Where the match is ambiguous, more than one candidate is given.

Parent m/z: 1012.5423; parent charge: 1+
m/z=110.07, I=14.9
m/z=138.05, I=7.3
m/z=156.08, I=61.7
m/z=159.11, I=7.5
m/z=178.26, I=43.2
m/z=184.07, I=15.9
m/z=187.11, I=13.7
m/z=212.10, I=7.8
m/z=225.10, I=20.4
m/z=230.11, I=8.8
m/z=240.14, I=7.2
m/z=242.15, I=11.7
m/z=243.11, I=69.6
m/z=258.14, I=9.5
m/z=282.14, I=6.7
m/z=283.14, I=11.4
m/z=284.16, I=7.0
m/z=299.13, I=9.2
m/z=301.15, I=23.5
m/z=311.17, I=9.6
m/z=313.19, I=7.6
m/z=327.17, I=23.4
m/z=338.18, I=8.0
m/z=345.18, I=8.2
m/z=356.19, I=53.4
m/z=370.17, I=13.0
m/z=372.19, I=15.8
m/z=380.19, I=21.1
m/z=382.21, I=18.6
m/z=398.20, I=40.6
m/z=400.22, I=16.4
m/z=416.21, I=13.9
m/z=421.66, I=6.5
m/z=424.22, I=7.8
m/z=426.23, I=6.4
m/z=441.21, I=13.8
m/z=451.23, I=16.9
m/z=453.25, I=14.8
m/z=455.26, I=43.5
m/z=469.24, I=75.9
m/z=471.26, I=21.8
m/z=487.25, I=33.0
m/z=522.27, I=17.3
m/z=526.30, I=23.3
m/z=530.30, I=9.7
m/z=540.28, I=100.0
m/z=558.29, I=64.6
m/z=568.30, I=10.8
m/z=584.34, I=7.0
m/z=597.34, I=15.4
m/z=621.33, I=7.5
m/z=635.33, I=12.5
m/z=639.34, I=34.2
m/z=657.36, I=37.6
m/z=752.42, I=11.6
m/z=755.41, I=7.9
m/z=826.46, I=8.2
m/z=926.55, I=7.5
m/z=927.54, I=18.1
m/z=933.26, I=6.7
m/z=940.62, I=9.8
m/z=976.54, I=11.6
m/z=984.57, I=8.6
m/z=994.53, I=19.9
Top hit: SVASAAAVLSH
How sure: confident
Could also be: none in contention
Modifications: none
Molecular formula: C43H73N13O15
Precursor mass error: +0.1 ppm
Share of listed intensity explained: 67%
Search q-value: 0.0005
From protein: Dolichyl-diphosphooligosaccharide--protein glycosyltransferase subunit 2 (RPN2, P04844)
Location: 254-264
Taxon: Homo sapiens
Order not fixed by the main ion series: S1-V2
Fragment annotation: y1 +H 156.08, y2 +S 243.11, y3 +L 356.19, y4 +V 455.26, y5 +A 526.30, y6 +A 597.34, y8 +SA 755.41, y9 +A 826.46, b2 +SV 187.11, b3 +A 258.14, b4 +S 345.18, b5 +A 416.21, b6 +A 487.25, b7 +A 558.29, b8 +V 657.36, y2-H2O 225.10, y3-H2O 338.18, b5-H2O 398.20, b6-H2O 469.24, b7-H2O 540.28, b8-H2O 639.34, b9-H2O 752.42, a2 159.11, a7 530.30, parent-H2O 994.53, internal ASA-H2O 212.10, internal ASA 230.11, internal AAV 242.15, internal ASAA 301.15, internal AAAV 313.19, imm H 110.07

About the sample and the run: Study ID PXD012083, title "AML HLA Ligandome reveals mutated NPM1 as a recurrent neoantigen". This one is from Homo sapiens. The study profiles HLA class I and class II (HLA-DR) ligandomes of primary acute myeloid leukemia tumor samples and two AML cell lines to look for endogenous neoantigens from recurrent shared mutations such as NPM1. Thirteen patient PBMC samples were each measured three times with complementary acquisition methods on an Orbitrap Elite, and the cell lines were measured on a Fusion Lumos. Conditions of this sample: clinical group: acute myeloid leukemia; extract: HLA-bound peptides (immunoprecipitation). Keep in mind that nobody digested this sample with a protease before measuring it. For these spectra the fragmentation method was HCD.